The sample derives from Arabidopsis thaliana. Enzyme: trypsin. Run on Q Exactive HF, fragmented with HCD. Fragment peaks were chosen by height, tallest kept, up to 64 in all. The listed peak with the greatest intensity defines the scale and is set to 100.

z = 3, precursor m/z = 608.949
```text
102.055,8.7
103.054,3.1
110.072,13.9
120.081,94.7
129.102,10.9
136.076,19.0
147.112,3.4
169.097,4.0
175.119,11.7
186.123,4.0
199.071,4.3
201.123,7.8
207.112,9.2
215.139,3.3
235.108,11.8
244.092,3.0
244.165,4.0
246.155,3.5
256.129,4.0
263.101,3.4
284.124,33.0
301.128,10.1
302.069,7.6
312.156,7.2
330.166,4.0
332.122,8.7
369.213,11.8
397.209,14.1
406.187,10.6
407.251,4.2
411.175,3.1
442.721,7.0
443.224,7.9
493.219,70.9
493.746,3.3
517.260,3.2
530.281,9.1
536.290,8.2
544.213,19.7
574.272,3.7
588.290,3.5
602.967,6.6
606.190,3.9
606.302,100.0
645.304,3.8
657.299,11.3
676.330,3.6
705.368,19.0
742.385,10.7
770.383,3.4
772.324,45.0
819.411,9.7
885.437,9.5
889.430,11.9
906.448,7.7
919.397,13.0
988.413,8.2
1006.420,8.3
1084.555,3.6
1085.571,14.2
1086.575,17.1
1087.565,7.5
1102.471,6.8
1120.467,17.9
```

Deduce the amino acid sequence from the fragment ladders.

The neutral mass of the precursor (m/z 608.949, 3+) is 1823.825 Da.

Reading the y ions from the C-terminus, with water plus a proton (19.018) as the start:
y1 175.119: +156.101 = R
y2 246.155: +71.036 = A
y3 406.187: +160.032 = C(+57.02)
y4 493.219: +87.032 = S
y5 606.302: +113.083 = L/I
y6 705.368: +99.066 = V
y7 819.411: +114.043 = N
y8 906.448: +87.037 = S
What is left from the last y ion to MH+: 918.38 = an open gap

b-ion ladder, read starting at the N-terminus, from a single proton (1.007):
b2 301.128: +300.121 = a gap (could be H + Y, or N + W, in either order)
b4 544.213: +243.085 = a gap (could be D + Q, or E + N, or G + W, in either order)
b5 657.299: +113.086 = L/I
b6 772.324: +115.025 = D
b7 919.397: +147.073 = F
b8 1006.420: +87.023 = S
b9 1120.467: +114.047 = N

From these steps alone: (300.121 Da)(243.085 Da)LDFSNVLSC(cam)AR. I and L are not distinguished.

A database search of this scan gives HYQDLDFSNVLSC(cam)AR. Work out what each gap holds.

300.121 = HY (calculated 300.122)
243.085 = QD (calculated 243.086)
Peptide mass: 1823.826 Da (calculated).

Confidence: very high
Peak assignments: y1+ = 175.119, y2+ = 246.155, y3+ = 406.187, y4+ = 493.219, y5+ = 606.302, y6+ = 705.368, y7+ = 819.411, y8+ = 906.448, b2+ = 301.128, b4+ = 544.213, b5+ = 657.299, b6+ = 772.324, b7+ = 919.397, b8+ = 1006.420, b9+ = 1120.467, y5-H2O+ = 588.290, b3-H2O+ = 411.175, b8-H2O+ = 988.413, internal LS = 201.123, internal FS-CO = 207.112, internal FS = 235.108, internal QD = 244.092, internal DF = 263.101, immonium H = 110.072, immonium F = 120.081, immonium Y = 136.076